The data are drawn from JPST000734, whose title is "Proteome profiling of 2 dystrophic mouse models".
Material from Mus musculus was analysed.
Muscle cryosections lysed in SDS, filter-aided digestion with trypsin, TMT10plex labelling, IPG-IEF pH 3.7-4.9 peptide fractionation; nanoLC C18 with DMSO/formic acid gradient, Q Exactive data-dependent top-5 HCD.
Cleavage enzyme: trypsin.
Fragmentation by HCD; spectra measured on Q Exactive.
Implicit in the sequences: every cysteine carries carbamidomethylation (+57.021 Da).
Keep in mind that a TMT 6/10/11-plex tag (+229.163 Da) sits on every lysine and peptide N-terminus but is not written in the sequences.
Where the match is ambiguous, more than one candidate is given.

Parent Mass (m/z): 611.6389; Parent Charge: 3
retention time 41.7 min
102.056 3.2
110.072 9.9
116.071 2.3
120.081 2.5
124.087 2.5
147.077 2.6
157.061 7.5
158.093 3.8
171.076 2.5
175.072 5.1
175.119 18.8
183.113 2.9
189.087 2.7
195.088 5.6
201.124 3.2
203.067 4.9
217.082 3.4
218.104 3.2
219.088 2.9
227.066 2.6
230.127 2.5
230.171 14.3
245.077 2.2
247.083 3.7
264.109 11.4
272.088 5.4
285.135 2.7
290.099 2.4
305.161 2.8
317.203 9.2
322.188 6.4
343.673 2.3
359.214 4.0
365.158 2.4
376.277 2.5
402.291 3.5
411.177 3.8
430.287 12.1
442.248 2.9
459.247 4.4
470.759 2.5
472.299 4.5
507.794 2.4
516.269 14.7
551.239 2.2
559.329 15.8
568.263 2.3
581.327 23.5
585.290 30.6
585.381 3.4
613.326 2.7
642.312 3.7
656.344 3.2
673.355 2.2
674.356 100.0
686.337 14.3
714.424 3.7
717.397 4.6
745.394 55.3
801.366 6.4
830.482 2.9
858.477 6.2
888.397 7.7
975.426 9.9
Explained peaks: 175.119 y1 +R | 322.188 y2 +F | 459.247 y3 +H | 230.127 y3++ | 516.269 y4 +G | 585.290 y5 +S(-18.01) | 686.337 y6 +T | 343.673 y6++ | 801.366 y7 +D | 888.397 y8 +S | 975.426 y9 +S | 317.203 b1 +S | 430.287 b2 +L | 559.329 b3 +E | 674.356 b4 +D | 745.394 b5 +A | 858.477 b6 +L | 158.093 y1-NH3 | 305.161 y2-NH3 | 568.263 y5-NH3 | 656.344 b4-H2O | 402.291 a2 | 717.397 a5 | 830.482 a6 | 147.077 internal SS-CO | 157.061 internal SS-H2O | 171.076 internal TS(-18.01) | 175.072 internal SS | 183.113 internal LS-H2O | 189.087 internal DT-CO | 195.088 internal GH | 201.124 internal LS | 203.067 internal SD | 217.082 internal DT | 227.066 internal ED-H2O | 245.077 internal ED | 264.109 internal S(-18.01)GH | 272.088 internal SSD-H2O | 285.135 internal HF | 290.099 internal SSD | 365.158 internal TS(-18.01)GH | 411.177 internal S(-18.01)GHF | 102.056 Imm-E | 110.072 Imm-H | 120.081 Imm-F | 230.171 whole tag
Assignment: SLEDALSSDTS(-18.01)GHFR
Probability correct: 90%
PTMs: dehydration on S11
Elemental formula: C75[13C]4H122N21[15N]O28
Calculated monoisotopic mass: 1831.8903 Da
Intensity explained: 86%
Bond coverage: 14 of 14
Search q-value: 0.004
Residues the ladder does not order: none